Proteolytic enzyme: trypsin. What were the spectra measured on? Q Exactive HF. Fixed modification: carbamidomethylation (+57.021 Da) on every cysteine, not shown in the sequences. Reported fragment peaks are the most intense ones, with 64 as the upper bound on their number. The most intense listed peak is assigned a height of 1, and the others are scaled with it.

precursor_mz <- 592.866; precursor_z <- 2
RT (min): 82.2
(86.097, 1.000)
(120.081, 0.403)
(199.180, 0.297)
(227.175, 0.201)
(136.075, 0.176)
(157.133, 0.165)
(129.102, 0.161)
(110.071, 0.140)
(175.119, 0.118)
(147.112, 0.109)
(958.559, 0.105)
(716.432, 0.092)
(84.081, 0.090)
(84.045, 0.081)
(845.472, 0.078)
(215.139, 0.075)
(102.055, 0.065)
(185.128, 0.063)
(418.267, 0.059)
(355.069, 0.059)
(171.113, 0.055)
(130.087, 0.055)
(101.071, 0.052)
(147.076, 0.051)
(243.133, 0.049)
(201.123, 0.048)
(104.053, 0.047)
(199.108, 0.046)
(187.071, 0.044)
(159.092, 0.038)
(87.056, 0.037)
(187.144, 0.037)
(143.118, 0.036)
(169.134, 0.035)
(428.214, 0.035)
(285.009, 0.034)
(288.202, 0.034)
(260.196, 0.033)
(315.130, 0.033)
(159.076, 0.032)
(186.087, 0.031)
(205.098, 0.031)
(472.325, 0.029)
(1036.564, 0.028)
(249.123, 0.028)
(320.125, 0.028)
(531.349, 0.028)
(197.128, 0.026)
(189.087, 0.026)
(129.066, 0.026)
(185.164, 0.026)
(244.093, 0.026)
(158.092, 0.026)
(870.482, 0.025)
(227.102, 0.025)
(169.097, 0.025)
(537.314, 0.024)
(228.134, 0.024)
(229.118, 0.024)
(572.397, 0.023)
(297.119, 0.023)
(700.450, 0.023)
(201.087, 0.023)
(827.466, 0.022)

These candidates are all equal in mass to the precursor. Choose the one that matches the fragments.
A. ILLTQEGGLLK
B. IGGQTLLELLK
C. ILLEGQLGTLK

(C)

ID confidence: secure, 99%
Peaks accounted for: 147.11 [y1]; 260.20 [y2]; 418.27 [y4]; 531.35 [y5]; 716.43 [y7]; 845.47 [y8]; 958.56 [y9]; 227.18 [b2]; 129.10 [y1-H2O]; 130.09 [y1-NH3]; 827.47 [y8-H2O]; 199.18 [a2]; 143.12 [internal LG-CO]; 158.09 [internal GQ-CO]; 159.08 [internal GT]; 171.11 [internal LG]; 186.09 [internal GQ]; 187.07 [internal EG]; 187.14 [internal TL-CO]; 197.13 [internal TL-H2O]; 215.14 [internal TL]; 243.13 [internal LE]; 297.12 [internal EGQ-H2O]; 315.13 [internal EGQ]; 428.21 [internal LEGQ]; 84.05 [imm E-H2O]; 84.08 [imm K-NH3]; 86.10 [imm L/I]; 101.07 [imm Q]; 102.06 [imm E]